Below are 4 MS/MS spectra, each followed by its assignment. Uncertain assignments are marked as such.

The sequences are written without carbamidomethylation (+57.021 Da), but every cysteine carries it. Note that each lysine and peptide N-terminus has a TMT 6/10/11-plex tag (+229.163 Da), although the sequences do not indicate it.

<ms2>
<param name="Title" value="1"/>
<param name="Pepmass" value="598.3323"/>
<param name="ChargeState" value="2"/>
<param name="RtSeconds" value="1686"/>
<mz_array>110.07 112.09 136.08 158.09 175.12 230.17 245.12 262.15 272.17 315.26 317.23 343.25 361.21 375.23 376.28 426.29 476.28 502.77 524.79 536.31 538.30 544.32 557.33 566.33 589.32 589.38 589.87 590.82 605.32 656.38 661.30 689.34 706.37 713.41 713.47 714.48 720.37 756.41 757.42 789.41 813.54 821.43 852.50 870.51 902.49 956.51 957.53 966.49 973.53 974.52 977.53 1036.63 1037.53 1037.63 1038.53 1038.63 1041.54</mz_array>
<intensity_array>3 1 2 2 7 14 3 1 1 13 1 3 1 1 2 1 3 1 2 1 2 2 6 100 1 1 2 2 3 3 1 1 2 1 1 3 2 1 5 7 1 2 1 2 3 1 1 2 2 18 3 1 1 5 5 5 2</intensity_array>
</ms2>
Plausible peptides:
- IM(ox)TETLSR	99%
Error: +1.6 ppm | Bond coverage: 7 of 7 | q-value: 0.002 | Order not shown by the fragments: none
Interpreted peaks: 566.33 -> precursor-CH4SO++; 230.17 -> tag ion; 315.26 -> a1; 175.12 -> y1; 789.41 -> y7-CH4SO; 757.42 -> b5-CH4SO; 245.12 -> y2-NH3; 605.32 -> y5; 476.28 -> y4; 343.25 -> b1; 656.38 -> b4-CH4SO; 158.09 -> y1-NH3; 706.37 -> y6; 821.43 -> b5; 870.51 -> b6-CH4SO; 720.37 -> b4; 689.34 -> y6-NH3; 589.32 -> precursor-H2O++; 426.29 -> b2-CH4SO; 375.23 -> y3; 262.15 -> y2; 112.09 -> Imm-R-NH3

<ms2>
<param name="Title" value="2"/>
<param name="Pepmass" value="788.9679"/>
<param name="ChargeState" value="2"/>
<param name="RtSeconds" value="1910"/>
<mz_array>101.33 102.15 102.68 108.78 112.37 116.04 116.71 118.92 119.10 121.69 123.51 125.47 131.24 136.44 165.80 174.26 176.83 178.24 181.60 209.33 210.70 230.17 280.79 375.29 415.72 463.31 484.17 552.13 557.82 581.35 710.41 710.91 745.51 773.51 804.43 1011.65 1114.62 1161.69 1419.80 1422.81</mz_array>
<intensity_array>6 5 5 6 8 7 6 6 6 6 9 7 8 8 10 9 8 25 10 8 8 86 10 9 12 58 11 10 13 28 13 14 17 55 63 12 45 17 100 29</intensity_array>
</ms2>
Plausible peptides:
- WKPEDSK	70%
Interpreted peaks: 230.17 -> tag ion; 804.43 -> y5; 463.31 -> y2; 773.51 -> b2; 1114.62 -> b5; 581.35 -> y6++; 745.51 -> a2; 1161.69 -> y6; 557.82 -> b5++

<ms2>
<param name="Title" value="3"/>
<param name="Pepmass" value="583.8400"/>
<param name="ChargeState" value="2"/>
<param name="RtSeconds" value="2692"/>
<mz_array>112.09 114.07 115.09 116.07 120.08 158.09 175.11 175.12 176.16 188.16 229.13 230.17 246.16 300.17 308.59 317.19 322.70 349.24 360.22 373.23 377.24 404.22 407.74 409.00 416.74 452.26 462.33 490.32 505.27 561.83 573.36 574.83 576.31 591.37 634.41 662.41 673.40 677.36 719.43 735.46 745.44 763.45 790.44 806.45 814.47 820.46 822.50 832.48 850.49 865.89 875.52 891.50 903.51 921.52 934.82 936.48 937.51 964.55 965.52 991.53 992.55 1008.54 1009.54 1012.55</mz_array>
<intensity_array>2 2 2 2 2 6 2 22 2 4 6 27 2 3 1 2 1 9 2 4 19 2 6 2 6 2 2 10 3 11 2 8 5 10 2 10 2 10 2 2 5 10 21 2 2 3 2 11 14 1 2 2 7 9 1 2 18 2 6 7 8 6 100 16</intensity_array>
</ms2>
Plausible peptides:
- FLTATSAAR	99%
Error: -0.3 ppm | Bond coverage: 8 of 8 | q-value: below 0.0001 | Order not shown by the fragments: none
Interpreted peaks: 230.17 -> tag ion; 175.12 -> y1; 790.44 -> y8; 377.24 -> b1; 850.49 -> b6; 832.48 -> b6-H2O; 662.41 -> b4; 591.37 -> b3; 677.36 -> y7; 490.32 -> b2; 763.45 -> b5; 921.52 -> b7; 349.24 -> a1; 574.83 -> precursor-H2O++; 903.51 -> b7-H2O; 229.13 -> y2-NH3; 158.09 -> y1-NH3; 576.31 -> y6; 745.44 -> b5-H2O; 505.27 -> y5; 300.17 -> y3-NH3; 112.09 -> Imm-R-NH3; 735.46 -> a5; 317.19 -> y3; 573.36 -> b3-H2O; 404.22 -> y4; 634.41 -> a4; 246.16 -> y2; 120.08 -> Imm-F; 462.33 -> a2

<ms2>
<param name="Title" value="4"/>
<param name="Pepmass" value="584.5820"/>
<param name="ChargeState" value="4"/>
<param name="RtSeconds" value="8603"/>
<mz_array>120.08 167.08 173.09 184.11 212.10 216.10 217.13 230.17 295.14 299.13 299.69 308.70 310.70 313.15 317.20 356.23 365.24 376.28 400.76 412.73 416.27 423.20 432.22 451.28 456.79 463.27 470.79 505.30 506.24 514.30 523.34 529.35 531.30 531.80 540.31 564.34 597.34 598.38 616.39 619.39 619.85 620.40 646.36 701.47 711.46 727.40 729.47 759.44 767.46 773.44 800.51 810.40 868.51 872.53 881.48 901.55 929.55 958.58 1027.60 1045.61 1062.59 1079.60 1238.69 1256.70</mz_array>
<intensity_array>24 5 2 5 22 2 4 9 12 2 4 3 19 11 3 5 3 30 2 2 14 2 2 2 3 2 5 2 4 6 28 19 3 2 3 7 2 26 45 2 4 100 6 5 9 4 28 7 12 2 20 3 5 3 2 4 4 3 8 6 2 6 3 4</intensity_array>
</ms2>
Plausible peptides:
- SVISLATGSPNPNTFPFK	99%
Error: -0.0 ppm | Bond coverage: 15 of 17 | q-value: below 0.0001 | Order not shown by the fragments: P10-N11, P12-N13
Interpreted peaks: 620.40 -> y3; 616.39 -> b4; 376.28 -> y1; 729.47 -> b5; 523.34 -> y2; 598.38 -> b4-H2O; 120.08 -> Imm-F; 212.10 -> internal PN; 800.51 -> b6; 529.35 -> b3; 310.70 -> y3++; 416.27 -> b2; 767.46 -> y4; 295.14 -> internal PNT-H2O; 313.15 -> internal PNT; 711.46 -> b5-H2O; 230.17 -> tag ion; 1027.60 -> b9-H2O; 1079.60 -> y7; 1045.61 -> b9; 701.47 -> a5; 184.11 -> internal PN-CO; 868.51 -> y5; 901.55 -> b7; 1256.70 -> b11; 1238.69 -> b11-H2O; 540.31 -> y7++; 958.58 -> b8; 531.30 -> y7-H2O++; 317.20 -> b1; 531.80 -> y7-NH3++; 423.20 -> internal PNPN; 216.10 -> internal NT; 1062.59 -> y7-NH3; 173.09 -> internal AT; 299.13 -> internal SPN

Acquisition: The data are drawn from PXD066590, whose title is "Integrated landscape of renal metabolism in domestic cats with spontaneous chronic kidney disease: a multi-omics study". The sample originates from Felis catus. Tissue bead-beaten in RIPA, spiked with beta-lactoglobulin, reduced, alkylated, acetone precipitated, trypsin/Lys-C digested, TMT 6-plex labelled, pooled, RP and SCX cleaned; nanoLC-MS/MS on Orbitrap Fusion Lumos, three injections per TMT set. Protease used: trypsin. Data acquired on Orbitrap Fusion Lumos.